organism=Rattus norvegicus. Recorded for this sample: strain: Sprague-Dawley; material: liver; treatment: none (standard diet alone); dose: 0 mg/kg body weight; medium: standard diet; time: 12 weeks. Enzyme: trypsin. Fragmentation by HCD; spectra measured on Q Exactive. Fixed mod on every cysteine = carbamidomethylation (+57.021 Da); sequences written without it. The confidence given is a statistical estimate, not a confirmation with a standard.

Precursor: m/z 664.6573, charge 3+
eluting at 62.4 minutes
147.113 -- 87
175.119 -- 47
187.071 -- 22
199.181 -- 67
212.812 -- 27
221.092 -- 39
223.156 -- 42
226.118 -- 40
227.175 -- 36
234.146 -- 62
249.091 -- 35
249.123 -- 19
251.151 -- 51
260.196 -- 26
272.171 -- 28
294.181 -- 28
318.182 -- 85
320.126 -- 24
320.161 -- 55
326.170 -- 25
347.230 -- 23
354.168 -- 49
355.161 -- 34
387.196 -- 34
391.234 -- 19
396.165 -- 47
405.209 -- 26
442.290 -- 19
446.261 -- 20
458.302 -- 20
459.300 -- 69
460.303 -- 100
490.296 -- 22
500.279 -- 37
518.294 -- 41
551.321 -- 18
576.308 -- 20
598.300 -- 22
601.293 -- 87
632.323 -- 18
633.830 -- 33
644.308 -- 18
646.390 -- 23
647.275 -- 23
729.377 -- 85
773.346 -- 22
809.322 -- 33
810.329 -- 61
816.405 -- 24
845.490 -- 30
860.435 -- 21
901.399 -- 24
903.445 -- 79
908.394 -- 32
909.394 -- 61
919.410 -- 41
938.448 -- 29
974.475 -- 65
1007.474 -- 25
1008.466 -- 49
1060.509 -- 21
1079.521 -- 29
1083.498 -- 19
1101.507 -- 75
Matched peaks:
147.113 y1+
729.377 y7+
903.445 y9+
974.475 y10+
919.410 b8+
387.196 b3-H2O+
405.209 b3+
901.399 b8-H2O+
816.405 y8+
773.346 b7-H2O+
446.261 y4+
249.123 a2+
632.323 y6+
644.308 b6-H2O+
Call: EFKEAGEQVASSPADVAEK
Posterior probability: 99%
Theoretical neutral mass: 1990.9484 Da | Precursor error: +0.9 ppm | From protein: 3-hydroxyisobutyrate dehydrogenase, mitochondrial (Hibadh, P29266) | Protein positions: 76-94 | Species: Rattus norvegicus | Residues the ladder does not order: E1-K3, E4-Q8, A14-D15, V16-E18